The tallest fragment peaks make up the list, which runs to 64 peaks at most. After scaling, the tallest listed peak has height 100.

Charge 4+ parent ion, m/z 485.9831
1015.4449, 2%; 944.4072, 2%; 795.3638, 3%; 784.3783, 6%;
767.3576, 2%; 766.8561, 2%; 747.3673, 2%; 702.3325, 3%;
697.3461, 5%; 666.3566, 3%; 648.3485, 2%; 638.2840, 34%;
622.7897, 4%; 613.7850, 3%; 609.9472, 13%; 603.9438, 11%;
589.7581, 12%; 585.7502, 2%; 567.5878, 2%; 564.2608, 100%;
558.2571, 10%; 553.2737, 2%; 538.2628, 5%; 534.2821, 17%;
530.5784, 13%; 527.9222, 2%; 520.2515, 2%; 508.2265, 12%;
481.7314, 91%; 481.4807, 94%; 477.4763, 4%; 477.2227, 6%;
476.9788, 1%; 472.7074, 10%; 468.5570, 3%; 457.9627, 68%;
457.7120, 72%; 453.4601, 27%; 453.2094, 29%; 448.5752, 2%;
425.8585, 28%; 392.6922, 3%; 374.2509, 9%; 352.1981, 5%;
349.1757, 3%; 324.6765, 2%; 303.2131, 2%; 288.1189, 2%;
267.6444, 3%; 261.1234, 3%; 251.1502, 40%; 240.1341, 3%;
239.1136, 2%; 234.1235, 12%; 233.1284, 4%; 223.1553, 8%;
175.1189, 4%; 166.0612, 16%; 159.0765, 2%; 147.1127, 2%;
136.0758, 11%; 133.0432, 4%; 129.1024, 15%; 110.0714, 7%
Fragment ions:
175.12 → y1 +R
303.21 → y2 +K
374.25 → y3 +A
534.28 → y4 +C[Carbamidomethyl]
267.64 → y4²⁺
697.35 → y5 +Y
349.18 → y5²⁺
784.38 → y6 +S
392.69 → y6²⁺
944.41 → y7 +C[Carbamidomethyl]
472.71 → y7²⁺
1015.44 → y8 +A
508.23 → y8²⁺
589.76 → y9²⁺ +Y
638.28 → y10²⁺ +P
425.86 → y10³⁺
702.33 → y11²⁺ +K
468.56 → y11³⁺
766.86 → y12²⁺ +E
795.36 → y13²⁺ +G
530.58 → y13³⁺
564.26 → y14³⁺ +T
609.95 → y15³⁺ +H
457.71 → y15⁴⁺
251.15 → b2 +IH
352.20 → b3 +T
538.26 → b5 +GE
666.36 → b6 +K
622.79 → b11²⁺
767.36 → y6-NH3
520.25 → b5-H2O
648.35 → b6-H2O
324.68 → b6-H2O²⁺
613.79 → b11-H2O²⁺
223.16 → a2
481.48 → parent-H2O⁴⁺
481.73 → parent-NH3⁴⁺
159.08 → internal TG
233.13 → internal PY-CO
239.11 → internal HT
261.12 → internal PY
288.12 → internal TGE
110.07 → imm. H
133.04 → imm. C(cam)
136.08 → imm. Y
457.96 → y15⁴⁺ 13C
Assignment: IHTGEKPYAC[Carbamidomethyl]SYC[Carbamidomethyl]AKR
Assignment confidence: 99%
Molecular formula: C83H129N25O25S2 | Monoisotopic mass: 1939.9033 Da | Intensity explained: 83% | Neutral mass: 1939.903 Da | Order taken from the database: none

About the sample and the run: Sample details: run type: standard. The fragmentation method was HCD. These are synthetic peptides, not a digest.